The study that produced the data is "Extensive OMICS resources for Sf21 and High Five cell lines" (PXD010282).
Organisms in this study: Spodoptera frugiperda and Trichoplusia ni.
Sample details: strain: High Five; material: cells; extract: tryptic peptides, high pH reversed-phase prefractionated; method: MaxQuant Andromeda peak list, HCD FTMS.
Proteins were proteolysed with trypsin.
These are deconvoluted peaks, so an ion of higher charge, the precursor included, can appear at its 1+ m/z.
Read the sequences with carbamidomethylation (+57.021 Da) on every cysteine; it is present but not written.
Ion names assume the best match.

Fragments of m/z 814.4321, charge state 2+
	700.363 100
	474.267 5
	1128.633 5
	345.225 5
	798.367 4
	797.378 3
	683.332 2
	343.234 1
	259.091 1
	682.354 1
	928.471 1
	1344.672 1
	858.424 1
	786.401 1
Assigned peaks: 1128.63 = y10; 343.23 = y3; 259.09 = b2
Top candidate: EELGAPFGEELLPVK
Probability: 0.60
Also possible: none of these (0.40)
Measured neutral mass: 1626.850 Da